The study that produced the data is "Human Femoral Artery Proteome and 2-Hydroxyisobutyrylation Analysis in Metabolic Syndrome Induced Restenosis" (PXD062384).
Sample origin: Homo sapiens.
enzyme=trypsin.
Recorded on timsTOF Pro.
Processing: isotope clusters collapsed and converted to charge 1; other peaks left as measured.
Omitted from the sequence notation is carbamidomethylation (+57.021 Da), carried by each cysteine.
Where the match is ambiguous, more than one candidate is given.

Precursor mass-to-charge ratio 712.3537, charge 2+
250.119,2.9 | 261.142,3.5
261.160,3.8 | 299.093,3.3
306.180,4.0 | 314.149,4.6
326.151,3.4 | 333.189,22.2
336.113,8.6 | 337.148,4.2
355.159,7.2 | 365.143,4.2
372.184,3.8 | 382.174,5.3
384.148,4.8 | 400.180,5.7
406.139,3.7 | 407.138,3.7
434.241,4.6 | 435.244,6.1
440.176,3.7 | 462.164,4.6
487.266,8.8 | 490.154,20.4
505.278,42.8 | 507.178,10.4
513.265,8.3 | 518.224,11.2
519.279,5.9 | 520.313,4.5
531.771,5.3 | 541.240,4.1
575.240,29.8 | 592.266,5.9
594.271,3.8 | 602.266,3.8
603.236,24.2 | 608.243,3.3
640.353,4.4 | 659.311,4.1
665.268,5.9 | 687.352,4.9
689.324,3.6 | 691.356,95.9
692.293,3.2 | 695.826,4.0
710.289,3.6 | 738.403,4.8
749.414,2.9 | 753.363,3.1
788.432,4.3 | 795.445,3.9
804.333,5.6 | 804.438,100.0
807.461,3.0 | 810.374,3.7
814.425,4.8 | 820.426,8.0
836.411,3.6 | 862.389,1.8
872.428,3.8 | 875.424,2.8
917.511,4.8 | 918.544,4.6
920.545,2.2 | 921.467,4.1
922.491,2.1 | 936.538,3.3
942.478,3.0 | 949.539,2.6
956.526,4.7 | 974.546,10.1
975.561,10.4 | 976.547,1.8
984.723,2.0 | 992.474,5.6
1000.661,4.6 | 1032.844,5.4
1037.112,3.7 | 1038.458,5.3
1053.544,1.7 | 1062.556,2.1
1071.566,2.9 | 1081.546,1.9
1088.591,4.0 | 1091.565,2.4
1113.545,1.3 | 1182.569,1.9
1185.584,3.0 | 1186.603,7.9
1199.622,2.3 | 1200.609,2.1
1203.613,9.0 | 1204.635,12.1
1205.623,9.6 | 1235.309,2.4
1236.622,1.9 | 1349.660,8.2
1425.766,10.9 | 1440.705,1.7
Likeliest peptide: GYDNGIIWATWK (prob. 99%)
Mods: none | Calculated monoisotopic mass: 1422.6932 Da | Explained intensity: 53% | Backbone bonds with an ion: 9 of 11 | Source protein: Fibrinogen gamma chain (FGG, P02679) | Protein positions: 388-399 | Order not fixed by the main ion series: G1-Y2, W11-K12
What each peak is:
  333.19 y2 +WK
  434.24 y3 +T
  505.28 y4 +A
  691.36 y5 +W
  804.44 y6 +I
  917.51 y7 +I
  974.55 y8 +G
  1088.59 y9 +N
  1203.61 y10 +D
  336.11 b3 +GYD
  507.18 b5 +NG
  487.27 y4-H2O
  956.53 y8-H2O
  1071.57 y9-NH3
  1185.58 y10-H2O
  1186.60 y10-NH3
  1349.66 y11-NH3
  490.15 b5-NH3
  602.27 b6-H2O
  603.24 b6-NH3
  400.18 int(DNGI)